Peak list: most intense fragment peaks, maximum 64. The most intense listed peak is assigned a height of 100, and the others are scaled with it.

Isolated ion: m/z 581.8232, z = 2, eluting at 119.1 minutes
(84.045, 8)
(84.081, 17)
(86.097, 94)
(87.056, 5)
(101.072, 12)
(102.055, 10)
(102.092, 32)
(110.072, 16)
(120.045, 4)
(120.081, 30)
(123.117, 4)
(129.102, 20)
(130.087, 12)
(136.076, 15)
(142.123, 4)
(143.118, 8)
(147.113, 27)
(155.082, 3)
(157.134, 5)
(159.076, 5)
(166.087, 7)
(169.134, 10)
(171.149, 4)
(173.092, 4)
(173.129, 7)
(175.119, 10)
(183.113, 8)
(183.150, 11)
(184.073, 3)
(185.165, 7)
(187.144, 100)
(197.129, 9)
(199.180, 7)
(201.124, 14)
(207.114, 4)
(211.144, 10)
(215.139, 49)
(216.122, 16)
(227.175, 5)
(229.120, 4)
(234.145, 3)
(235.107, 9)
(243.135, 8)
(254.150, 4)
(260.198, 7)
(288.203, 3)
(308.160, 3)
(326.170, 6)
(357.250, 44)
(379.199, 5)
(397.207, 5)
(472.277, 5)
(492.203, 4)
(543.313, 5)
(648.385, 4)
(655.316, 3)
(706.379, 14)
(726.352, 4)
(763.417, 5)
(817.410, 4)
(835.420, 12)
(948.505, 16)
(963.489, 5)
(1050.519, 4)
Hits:
  TLLEYADPLK: firm
Mods: none | Elemental formula: C54H87N11O17 | Monoisotopic mass: 1161.6281 Da | Error: +3.2 ppm | Bonds covered: 8 of 9 | Source protein: Domain of unknown function WSN domain-containing protein (CELE_M162.7, H2L2I7) | Location: 652-661 | Residues the ladder does not order: T1-L2
Assigned peaks: 147.113 (y(1) +K), 260.198 (y(2) +L), 357.250 (y(3) +P), 472.277 (y(4) +D), 543.313 (y(5) +A), 706.379 (y(6) +Y), 835.420 (y(7) +E), 948.505 (y(8) +L), 215.139 (b(2) +TL), 129.102 (y(1)-H2O), 130.087 (y(1)-NH3), 817.410 (y(7)-H2O), 197.129 (b(2)-H2O), 187.144 (a(2)), 183.150 (int. PL-CO), 199.180 (int. LL-CO), 207.114 (int. YA-CO), 211.144 (int. PL), 227.175 (int. LL), 235.107 (int. YA), 243.135 (int. LE), 326.170 (int. DPL), 397.207 (int. ADPL), 84.045 (immonium E-H2O), 84.081 (immonium K-NH3), 86.097 (immonium L/I), 102.055 (immonium E), 136.076 (immonium Y)

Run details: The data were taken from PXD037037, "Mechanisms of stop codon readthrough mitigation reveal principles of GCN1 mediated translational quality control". The study's record names Caenorhabditis elegans and Homo sapiens. The proteins underwent trypsin digestion. Setup: Q Exactive HF, HCD.